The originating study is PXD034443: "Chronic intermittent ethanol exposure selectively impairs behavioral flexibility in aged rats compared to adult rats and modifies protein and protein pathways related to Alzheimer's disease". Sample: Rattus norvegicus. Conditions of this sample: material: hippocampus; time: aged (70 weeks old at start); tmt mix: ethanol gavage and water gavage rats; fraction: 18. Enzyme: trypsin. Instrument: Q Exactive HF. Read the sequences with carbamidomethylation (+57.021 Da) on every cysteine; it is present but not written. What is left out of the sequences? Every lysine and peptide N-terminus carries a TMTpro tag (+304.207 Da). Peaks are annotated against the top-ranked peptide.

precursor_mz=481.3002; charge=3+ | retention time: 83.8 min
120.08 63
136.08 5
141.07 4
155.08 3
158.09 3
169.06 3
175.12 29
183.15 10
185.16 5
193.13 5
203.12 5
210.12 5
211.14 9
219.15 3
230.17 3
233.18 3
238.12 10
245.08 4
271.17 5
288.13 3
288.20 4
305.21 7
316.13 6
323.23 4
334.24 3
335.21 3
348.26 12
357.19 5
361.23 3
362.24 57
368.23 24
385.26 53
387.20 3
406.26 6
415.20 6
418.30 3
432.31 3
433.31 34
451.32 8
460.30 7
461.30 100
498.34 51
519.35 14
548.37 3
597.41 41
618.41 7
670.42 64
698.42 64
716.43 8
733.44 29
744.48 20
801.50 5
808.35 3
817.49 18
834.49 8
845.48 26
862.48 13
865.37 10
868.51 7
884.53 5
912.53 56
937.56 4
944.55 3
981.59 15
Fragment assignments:
ion	m/z
y1+	175.12
y2+	288.20
y3+	385.26
y3++	193.13
y4+	498.34
y5+	597.41
y6+	744.48
y7+	801.50
y8+	884.53
y9+	981.59
b1+	362.24
b2+	461.30
b5+	698.42
b6+	845.48
b7+	944.55
y1-NH3+	158.09
y2-NH3+	271.17
y3-NH3+	368.23
a1+	334.24
a2+	433.31
a5+	670.42
a6+	817.49
int T[Dehydrated]G	141.07
int LP-CO	183.15
int LP	211.14
int PT[Dehydrated]G	238.12
int T[Dehydrated]GF	288.13
int T[Dehydrated]GFV	387.20
immonium F	120.08
cleaved tag	305.21
Likeliest peptide: GVPT[Dehydrated]GFVLPIR (prob. 0.90)
Theoretical neutral mass: 1440.8778 Da; Explained intensity: 73%; Bond coverage: 10 of 10; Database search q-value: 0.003; Source protein: C-1-tetrahydrofolate synthase, cytoplasmic (Mthfd1, P27653); Location: 879-889; Taxon: Rattus norvegicus; Measured neutral mass: 1440.879 Da; Order taken from the database: none